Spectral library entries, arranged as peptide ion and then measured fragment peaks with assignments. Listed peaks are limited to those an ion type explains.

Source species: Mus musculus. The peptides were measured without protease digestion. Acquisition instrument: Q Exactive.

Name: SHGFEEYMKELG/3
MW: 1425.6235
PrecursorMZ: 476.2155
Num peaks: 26
102.0552 29 imm(E)
104.0530 17 imm(M)
110.0713 11 imm(H)
120.0809 28 imm(F)
136.0752 100 imm(Y)
225.0975 51 b2
260.1415 14 int MK
282.1189 26 b3
371.2274 7 int KEL
389.1844 17 int MKE
401.1909 14 a4
429.1866 26 b4
446.2597 32 y4
502.2670 11 int MKEL
530.2372 8 a5
540.2147 7 b5-18
552.2463 11 int EYMK
558.2277 38 b5
577.3008 35 y5
669.2623 10 b6-18
687.2711 46 b6
740.3567 10 y6
850.3285 17 b7
981.3743 15 b8
1220.4907 8 b10-18
1238.5105 19 b10
Certainty: 0.99

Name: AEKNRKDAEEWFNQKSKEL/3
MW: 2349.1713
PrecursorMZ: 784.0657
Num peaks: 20
243.1328 2 y2-18
842.4427 1 b7
846.4688 2 y7
993.5349 2 y8
1042.5250 3 b9
1171.5734 4 b10
1179.6116 2 y9
1329.6528 2 a11
1357.6331 6 b11
1504.7048 4 b12
1618.7646 2 b13
1746.8131 3 b14
1874.9065 2 b15
1961.9447 2 b16
2073.0244 1 b17-17
2090.0376 10 b17
2150.0847 2 y17
2201.0713 7 b18-18
2219.0781 15 b18
2350.1721 100 parent
Certainty: 0.99

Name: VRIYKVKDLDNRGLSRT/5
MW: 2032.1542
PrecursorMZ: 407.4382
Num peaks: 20
136.0759 7 imm(Y)
239.1500 4 b2-17
256.1767 3 b2
363.1977 2 y3
369.2612 3 b3
532.3240 2 b4
660.4210 2 b5
803.4471 19 y7
918.4733 13 y8
984.5993 4 b8-18
1002.6096 6 b8
1031.5608 8 y9
1146.5895 9 y10
1274.6785 8 y11
1373.7446 7 y12
1484.8262 2 y13-17
1501.8446 6 y13
1664.9099 2 y14
1934.0981 6 y16
2033.1641 100 parent
Certainty: 0.99

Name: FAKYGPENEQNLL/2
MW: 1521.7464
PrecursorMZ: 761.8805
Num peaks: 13
120.0807 100 imm(F)
136.0755 18 imm(Y)
191.1174 16 a2
245.1856 16 y2
510.2705 21 b4
567.2928 16 b5
793.3868 15 b7
1036.4736 24 b9
1164.5249 28 b10
1261.5459 29 b11-17
1278.5710 65 b11
1363.6555 30 a12
1391.6577 39 b12
Certainty: 0.99